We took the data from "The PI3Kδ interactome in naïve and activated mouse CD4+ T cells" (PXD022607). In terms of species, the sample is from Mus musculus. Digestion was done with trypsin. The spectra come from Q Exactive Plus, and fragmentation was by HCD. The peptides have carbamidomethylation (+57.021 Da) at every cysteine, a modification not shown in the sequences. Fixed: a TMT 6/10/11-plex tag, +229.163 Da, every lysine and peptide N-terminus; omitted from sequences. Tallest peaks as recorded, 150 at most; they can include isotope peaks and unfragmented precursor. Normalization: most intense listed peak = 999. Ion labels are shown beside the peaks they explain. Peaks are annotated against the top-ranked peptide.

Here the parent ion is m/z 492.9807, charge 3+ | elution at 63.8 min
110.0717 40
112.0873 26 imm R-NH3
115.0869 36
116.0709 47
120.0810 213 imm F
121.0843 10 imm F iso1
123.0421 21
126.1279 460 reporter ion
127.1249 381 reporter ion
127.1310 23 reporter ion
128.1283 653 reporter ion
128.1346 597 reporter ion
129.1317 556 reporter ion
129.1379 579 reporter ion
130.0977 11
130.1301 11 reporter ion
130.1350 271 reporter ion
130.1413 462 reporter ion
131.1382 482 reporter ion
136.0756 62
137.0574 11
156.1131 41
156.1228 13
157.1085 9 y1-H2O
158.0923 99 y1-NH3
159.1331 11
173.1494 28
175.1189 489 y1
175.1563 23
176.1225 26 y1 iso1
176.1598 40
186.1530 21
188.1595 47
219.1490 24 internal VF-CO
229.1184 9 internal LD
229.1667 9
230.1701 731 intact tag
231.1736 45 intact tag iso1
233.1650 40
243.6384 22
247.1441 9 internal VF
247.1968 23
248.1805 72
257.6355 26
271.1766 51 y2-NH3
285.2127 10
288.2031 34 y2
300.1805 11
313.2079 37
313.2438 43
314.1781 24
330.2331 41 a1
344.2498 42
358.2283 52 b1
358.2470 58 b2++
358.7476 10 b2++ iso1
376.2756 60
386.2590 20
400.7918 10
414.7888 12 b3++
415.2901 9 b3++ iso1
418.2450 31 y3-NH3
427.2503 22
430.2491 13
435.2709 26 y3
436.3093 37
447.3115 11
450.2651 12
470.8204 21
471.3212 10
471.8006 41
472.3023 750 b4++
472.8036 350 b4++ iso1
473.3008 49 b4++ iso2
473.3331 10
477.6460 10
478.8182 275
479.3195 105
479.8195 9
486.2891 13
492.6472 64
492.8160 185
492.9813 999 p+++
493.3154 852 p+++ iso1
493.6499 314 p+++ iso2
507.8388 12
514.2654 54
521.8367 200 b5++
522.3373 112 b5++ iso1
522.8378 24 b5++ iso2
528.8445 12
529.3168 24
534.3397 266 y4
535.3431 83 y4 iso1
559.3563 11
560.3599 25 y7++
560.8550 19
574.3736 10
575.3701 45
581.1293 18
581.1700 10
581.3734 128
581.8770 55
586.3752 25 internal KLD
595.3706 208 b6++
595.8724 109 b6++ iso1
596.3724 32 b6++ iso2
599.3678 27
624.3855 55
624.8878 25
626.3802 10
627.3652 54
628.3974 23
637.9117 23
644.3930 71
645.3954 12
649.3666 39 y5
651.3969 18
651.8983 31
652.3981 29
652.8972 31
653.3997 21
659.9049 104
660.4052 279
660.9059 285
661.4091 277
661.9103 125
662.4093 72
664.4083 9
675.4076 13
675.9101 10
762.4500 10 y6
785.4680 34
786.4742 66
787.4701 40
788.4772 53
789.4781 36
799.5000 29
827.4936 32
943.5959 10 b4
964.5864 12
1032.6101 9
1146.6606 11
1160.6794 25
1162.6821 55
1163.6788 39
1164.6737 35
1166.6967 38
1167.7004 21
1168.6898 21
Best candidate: QKLDVFIR
Match confidence: almost certain
Chemical formula: C63[13C]8H119N15[15N]2O16
Calculated monoisotopic mass: 1475.9230 Da
Precursor mass error: -1.8 ppm
Bond coverage: 7 of 7
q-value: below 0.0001
Protein: Protein-L-isoaspartate O-methyltransferase domain-containing protein 2 (Pcmtd2, Q8BHD8)
Protein positions: 123-130
Organism: Mus musculus
Measured neutral mass: 1475.920 Da
Order not shown by the fragments: none